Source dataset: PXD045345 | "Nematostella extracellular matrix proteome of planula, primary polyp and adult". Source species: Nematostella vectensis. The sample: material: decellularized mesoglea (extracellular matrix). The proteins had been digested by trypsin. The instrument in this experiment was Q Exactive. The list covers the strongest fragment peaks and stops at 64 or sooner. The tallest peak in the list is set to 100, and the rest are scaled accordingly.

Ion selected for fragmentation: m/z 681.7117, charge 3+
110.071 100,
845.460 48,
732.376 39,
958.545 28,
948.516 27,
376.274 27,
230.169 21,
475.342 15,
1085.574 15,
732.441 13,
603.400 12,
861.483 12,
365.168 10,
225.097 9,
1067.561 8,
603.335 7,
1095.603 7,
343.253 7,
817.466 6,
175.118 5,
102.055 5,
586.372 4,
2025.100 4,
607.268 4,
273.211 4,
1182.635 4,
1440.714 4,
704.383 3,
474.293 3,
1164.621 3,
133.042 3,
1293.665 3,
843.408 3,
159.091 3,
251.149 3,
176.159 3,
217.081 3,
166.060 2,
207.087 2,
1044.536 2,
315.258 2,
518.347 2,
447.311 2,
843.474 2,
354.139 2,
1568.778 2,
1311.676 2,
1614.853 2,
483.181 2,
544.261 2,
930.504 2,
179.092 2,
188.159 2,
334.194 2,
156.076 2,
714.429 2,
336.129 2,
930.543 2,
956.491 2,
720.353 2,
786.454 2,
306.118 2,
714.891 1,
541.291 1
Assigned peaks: 102.055 -> imm. E, 110.071 -> imm. H, 207.087 -> internal HS-H2O, 217.081 -> internal SE, 225.097 -> internal HS, 230.169 -> cleaved tag, 251.149 -> internal IH, 315.258 -> a1, 336.129 -> internal HSE-H2O, 343.253 -> b1, 354.139 -> internal HSE, 376.274 -> y1, 474.293 -> b2, 475.342 -> y2, 483.181 -> internal HSEE, 586.372 -> y3-NH3, 603.335 -> b3, 603.400 -> y3, 704.383 -> a4, 714.429 -> y4-H2O, 732.376 -> b4, 732.441 -> y4, 817.466 -> a5, 843.474 -> y5-H2O, 845.460 -> b5, 861.483 -> y5, 930.504 -> y6-H2O, 930.543 -> a6, 948.516 -> y6, 958.545 -> b6, 1067.561 -> y7-H2O, 1085.574 -> y7, 1095.603 -> b7, 1164.621 -> b8-H2O, 1182.635 -> b8, 1293.665 -> b9-H2O, 1311.676 -> b9, 1440.714 -> b10, 1568.778 -> b11
Putative peptide: [TMT6plex]-LMEELIHSEEQVK[TMT6plex] (confidence 0.99)
PTMs: a TMT 6/10/11-plex tag on the N-terminus and a TMT 6/10/11-plex tag on K13
Theoretical neutral mass: 2042.1124 Da
Precursor mass error: +0.4 ppm
Explained intensity: 87%
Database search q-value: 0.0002
From protein: Uncharacterized protein (NEMVEDRAFT_v1g42342, A7SJS7)
Organism: Nematostella vectensis
Observed mass: 2042.113 Da
Order not shown by the fragments: none